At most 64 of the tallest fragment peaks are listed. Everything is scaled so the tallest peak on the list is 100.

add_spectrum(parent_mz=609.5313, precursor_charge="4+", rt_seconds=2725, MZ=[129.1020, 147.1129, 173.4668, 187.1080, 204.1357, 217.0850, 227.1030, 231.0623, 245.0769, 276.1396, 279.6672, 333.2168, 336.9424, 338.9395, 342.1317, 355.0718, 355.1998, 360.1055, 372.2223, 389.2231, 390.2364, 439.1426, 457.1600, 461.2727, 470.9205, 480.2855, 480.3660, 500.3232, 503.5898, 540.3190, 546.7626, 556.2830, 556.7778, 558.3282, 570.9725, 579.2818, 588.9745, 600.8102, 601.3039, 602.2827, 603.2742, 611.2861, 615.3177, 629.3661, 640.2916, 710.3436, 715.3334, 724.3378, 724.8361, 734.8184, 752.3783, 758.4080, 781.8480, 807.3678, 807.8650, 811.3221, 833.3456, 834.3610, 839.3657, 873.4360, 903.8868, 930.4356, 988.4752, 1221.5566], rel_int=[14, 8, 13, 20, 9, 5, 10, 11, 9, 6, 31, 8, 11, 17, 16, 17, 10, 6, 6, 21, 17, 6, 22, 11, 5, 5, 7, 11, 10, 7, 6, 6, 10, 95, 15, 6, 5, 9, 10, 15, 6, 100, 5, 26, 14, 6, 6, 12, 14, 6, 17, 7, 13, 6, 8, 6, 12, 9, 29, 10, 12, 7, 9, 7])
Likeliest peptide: M[Oxidation]KLPEHPEGGEPEDDEAPAK[Carboxymethyl]GK [0.75]; something else [0.25]
Measured neutral mass: 2434.096 Da
Ion assignments: 147.1129 -> y1 | 204.1357 -> y2 | 390.2364 -> y3 | 461.2727 -> y4 | 558.3282 -> y5 | 279.6672 -> y5^2 | 629.3661 -> y6 | 758.4080 -> y7 | 873.4360 -> y8 | 988.4752 -> y9 | 276.1396 -> b2 | 389.2231 -> b3 | 615.3177 -> b5 | 752.3783 -> b6 | 546.7626 -> b10^2 | 1221.5566 -> b11 | 611.2861 -> b11^2 | 724.3378 -> b13^2 | 781.8480 -> b14^2 | 839.3657 -> b15^2 | 903.8868 -> b16^2 | 129.1020 -> y1-H2O | 187.1080 -> y2-NH3 | 602.2827 -> b11-H2O^2 | 715.3334 -> b13-H2O^2 | 217.0850 -> internal ED-CO | 227.1030 -> internal PE | 231.0623 -> internal DD | 245.0769 -> internal ED | 342.1317 -> internal PED | 355.1998 -> internal PAK[Carboxymethyl] | 360.1055 -> internal EDD | 457.1600 -> internal PEDD | 724.8361 -> b13^2 iso1

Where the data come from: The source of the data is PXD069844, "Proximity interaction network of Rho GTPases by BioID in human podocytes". The biological material was derived from Homo sapiens. Experimental condition: material: immortalized podocytes, streptavidin pulldown; treatment: BioID bait Rac1; genotype: nucleotide-free mutant. Protease: trypsin. The experiment used Orbitrap Fusion as its mass spectrometer.